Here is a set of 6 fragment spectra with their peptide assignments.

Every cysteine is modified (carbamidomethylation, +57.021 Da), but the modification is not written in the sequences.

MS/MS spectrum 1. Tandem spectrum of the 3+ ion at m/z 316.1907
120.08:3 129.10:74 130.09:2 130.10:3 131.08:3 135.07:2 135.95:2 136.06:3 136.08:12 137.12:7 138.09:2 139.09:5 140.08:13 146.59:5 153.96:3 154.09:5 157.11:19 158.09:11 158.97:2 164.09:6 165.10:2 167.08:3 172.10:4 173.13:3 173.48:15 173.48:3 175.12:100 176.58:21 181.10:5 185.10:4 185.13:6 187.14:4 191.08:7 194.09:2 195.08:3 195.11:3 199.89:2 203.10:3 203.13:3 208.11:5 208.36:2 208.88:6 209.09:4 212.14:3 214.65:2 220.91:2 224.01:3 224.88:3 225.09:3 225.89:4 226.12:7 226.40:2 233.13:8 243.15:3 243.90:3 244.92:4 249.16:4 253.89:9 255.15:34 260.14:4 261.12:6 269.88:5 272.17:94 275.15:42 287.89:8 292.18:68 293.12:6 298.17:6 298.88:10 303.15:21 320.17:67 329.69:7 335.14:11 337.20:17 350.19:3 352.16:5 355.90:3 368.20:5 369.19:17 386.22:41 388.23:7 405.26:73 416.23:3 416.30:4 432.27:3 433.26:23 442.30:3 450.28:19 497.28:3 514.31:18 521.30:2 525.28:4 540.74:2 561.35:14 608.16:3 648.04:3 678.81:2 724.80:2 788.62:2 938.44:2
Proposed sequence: RYIKNPR 0.99
Calculated mass: 945.5508 Da; Error: -0.6 ppm; Intensity explained: 56%; Protein match: T-complex protein 1 subunit gamma (CCT3, P49368)
Peak assignments: imm(Y) (136.08); y1-H2O (157.11); y1-NH3 (158.09); y1 (175.12); int KN (243.15); y2-NH3 (255.15); y2 (272.17); a2 (292.18); b2-NH3 (303.15); b2 (320.17); b5-NH3++ (329.69); y3-H2O (368.20); y3-NH3 (369.19); y3 (386.22); a3 (405.26); b3-NH3 (416.23); b3 (433.26); y4-NH3 (497.28); y4 (514.31); b4 (561.35)

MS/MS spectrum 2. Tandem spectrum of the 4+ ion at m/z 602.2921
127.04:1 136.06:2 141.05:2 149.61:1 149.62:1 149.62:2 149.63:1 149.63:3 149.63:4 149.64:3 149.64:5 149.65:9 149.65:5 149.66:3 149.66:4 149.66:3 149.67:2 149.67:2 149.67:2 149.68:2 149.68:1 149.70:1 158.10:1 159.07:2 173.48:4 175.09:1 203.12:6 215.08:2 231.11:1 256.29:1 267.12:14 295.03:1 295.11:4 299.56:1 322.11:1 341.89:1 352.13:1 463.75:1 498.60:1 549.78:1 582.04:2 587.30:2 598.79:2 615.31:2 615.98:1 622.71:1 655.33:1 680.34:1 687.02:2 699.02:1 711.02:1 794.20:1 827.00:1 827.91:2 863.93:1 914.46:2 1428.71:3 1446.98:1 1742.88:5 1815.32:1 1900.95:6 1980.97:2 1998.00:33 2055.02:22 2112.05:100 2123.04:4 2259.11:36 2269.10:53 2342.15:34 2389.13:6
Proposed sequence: M(ox)FGGPGTASRPSSSRSYVTTSTR 0.90
Calculated mass: 2405.1394 Da; Error: -0.0 ppm; Intensity explained: 54%; Protein match: Vimentin (VIM, P08670)
Peak assignments: b2-CH4SO (231.11); a2 (267.12); b2 (295.11); b3 (352.13); y17+++ (615.31); y15-NH3++ (827.91); y8 (914.46); y13 (1428.71); y16 (1742.88); y18 (1900.95); y19-NH3 (1980.97); y19 (1998.00); y20 (2055.02); y21 (2112.05); y22 (2259.11)

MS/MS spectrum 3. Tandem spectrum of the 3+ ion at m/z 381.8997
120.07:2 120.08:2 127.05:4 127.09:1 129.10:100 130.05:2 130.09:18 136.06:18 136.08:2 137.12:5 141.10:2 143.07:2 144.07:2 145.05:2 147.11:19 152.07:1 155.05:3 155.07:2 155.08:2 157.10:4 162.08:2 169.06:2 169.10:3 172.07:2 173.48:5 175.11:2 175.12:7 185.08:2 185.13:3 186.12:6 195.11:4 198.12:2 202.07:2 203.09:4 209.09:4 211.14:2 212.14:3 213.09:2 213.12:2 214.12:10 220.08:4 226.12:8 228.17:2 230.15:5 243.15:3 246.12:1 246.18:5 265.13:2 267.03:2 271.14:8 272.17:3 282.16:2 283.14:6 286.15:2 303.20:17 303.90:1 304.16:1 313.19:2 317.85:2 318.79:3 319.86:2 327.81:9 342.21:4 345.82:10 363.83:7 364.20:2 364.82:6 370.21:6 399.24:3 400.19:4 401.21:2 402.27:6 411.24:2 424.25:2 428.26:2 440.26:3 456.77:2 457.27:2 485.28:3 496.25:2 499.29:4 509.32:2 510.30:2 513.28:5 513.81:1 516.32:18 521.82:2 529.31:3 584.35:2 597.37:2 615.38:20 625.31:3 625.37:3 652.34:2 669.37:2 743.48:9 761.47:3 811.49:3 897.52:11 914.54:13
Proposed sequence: TKGNKVNVGVK 0.99
Calculated mass: 1142.6772 Da; Error: +0.1 ppm; Intensity explained: 52%; Protein match: Calponin-1 (CNN1, P51911)
Peak assignments: y1-H2O (129.10); y1-NH3 (130.09); y1 (147.11); b2-H2O (212.14); b2-NH3 (213.12); y2-H2O (228.17); b2 (230.15); y2 (246.18); int NVG (271.14); y3 (303.20); int VNV (313.19); int VNVG (370.21); int GNKV (399.24); b4 (401.21); y4 (402.27); int KGNK (428.26); y5 (516.32); y10++ (521.82); b5 (529.31); y6 (615.38); y7 (743.48); y9-NH3 (897.52); y9 (914.54)

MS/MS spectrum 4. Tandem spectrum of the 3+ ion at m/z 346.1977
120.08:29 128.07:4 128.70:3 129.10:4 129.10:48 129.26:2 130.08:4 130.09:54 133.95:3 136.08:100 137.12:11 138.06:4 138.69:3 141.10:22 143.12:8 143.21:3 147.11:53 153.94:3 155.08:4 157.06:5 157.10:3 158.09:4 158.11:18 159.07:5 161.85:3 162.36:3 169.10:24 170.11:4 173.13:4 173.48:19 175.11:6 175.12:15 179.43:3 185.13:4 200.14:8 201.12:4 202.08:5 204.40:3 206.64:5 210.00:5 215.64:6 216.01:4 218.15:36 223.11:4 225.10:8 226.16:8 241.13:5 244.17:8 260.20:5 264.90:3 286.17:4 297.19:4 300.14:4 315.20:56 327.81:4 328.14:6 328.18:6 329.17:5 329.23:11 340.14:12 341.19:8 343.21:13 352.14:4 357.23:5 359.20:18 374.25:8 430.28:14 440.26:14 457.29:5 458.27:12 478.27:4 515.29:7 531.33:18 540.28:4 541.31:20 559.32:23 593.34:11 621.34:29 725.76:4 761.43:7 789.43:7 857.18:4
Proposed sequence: TTRVTYPAK 0.99
Calculated mass: 1035.5713 Da; Error: -0.0 ppm; Intensity explained: 60%; Protein match: Dolichyl-diphosphooligosaccharide--protein glycosyltransferase subunit 2 (RPN2, P04844)
Peak assignments: y1-H2O (129.10); y1-NH3 (130.09); imm(Y) (136.08); int PA-CO (141.10); y1 (147.11); y3++ (158.11); int PA (169.10); a2 (175.11); y2-H2O (200.14); y2-NH3 (201.12); y2 (218.15); y3-H2O (297.19); y3 (315.20); b3-H2O (341.19); int TRV (357.23); b3 (359.20); a4 (430.28); b4-H2O (440.26); b4 (458.27); y4 (478.27); a5 (531.33); b5-H2O (541.31); b5 (559.32)

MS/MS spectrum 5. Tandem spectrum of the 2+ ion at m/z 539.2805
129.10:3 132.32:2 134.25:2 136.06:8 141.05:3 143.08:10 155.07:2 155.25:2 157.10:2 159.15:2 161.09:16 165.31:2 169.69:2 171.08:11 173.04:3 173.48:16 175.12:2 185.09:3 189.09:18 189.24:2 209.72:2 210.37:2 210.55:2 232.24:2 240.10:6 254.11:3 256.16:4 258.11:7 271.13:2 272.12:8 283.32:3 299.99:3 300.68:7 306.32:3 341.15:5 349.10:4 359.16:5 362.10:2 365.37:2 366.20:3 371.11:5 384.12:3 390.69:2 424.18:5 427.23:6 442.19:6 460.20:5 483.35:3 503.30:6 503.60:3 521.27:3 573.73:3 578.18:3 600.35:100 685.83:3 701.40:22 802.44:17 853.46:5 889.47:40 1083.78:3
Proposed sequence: STSTTPGTGLR 0.99
Calculated mass: 1076.5462 Da; Error: +0.2 ppm; Intensity explained: 59%; Protein match: EZH inhibitory protein (EZHIP, Q86X51)
Peak assignments: a2 (161.09); b2-H2O (171.08); y1 (175.12); b2 (189.09); b3-H2O (258.11); y6++ (300.68); b4-H2O (359.16); b5-H2O (460.20); y5 (503.30); y6 (600.35); y7 (701.40); y8 (802.44); y9 (889.47)

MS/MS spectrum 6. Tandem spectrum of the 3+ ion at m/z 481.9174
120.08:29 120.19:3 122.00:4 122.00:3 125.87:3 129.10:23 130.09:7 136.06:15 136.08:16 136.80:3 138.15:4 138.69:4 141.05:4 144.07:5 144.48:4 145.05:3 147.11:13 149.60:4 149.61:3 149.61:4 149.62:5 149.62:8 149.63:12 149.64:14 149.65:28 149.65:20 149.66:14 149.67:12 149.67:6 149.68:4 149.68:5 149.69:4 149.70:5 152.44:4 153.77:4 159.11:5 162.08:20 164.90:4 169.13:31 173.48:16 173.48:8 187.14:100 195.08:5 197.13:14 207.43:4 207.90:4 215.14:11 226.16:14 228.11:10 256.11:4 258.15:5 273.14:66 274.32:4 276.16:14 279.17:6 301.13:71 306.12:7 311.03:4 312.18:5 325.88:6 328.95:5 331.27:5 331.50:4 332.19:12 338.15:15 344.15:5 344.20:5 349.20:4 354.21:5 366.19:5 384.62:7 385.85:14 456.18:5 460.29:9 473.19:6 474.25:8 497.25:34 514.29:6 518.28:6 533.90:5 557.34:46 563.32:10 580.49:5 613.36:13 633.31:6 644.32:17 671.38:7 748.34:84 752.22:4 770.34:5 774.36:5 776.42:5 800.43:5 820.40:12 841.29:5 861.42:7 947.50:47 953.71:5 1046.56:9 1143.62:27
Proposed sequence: HYPVFENPKQGK 0.98
Calculated mass: 1442.7306 Da; Error: -0.2 ppm; Intensity explained: 38%; Protein match: Double-stranded RNA-specific adenosine deaminase (ADAR, P55265)
Peak assignments: imm(F) (120.08); y1-H2O (129.10); y1-NH3 (130.09); imm(Y) (136.08); y1 (147.11); a2 (273.14); y5++ (279.17); b2 (301.13); y3 (332.19); int PVF (344.20); int PKQ (354.21); y4 (460.29); y8++ (474.25); b4 (497.25); y5 (557.34); b5 (644.32); y6 (671.38); y7 (800.43); y8 (947.50); y9 (1046.56); y10 (1143.62)

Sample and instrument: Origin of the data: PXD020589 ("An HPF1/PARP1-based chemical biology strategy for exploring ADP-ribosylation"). The sample under study is from Homo sapiens. Digestion protease: trypsin. The peak lists were processed by MaxQuant, which moves fragments of known charge to their 1+ m/z.